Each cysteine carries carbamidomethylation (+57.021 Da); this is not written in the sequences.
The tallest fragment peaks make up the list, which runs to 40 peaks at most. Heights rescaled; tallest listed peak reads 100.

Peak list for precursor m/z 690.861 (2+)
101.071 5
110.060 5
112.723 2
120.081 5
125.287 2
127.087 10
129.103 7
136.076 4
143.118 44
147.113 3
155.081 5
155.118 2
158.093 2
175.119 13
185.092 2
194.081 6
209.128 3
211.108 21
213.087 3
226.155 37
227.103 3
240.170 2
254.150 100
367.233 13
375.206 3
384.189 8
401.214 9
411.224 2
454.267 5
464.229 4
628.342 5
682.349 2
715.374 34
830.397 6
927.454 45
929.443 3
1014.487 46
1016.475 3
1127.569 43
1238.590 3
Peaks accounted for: 175.119: y1 +R, 401.214: y3 +PE, 628.342: y6 +GGL, 715.374: y7 +S, 830.397: y8 +D, 927.454: y9 +P, 464.229: y9^2+, 1014.487: y10 +S, 1127.569: y11 +I, 254.150: b2 +[Delta:H(2)C(2)]-VQ, 367.233: b3 +I, 454.267: b4 +S, 158.093: y1-NH3, 384.189: y3-NH3, 226.155: a2, 682.349: prec-NH3^2+, 185.092: internal SP, 213.087: internal PD, 227.103: internal PE, 101.071: Q immonium
Sequences that fit:
1. [Delta:H(2)C(2)]-VQISPDSGGLPER - 85%
Mods: an acetaldehyde adduct on the N-terminus; Intensity explained: 74%; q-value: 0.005; Protein match: Far upstream element-binding protein 2 (KHSRP, Q92945); Position in protein: 178-190; Neutral mass: 1379.707 Da; Residues the ladder does not order: V1-Q2, G8-L10, P11-E12

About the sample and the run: The study covers Escherichia coli and Homo sapiens. Sample details: strain: HEK-293; material: cells; method: Q Exactive, data-dependent HCD, unlabeled. Peptides were produced with trypsin as the protease. Peptide fragmentation: HCD.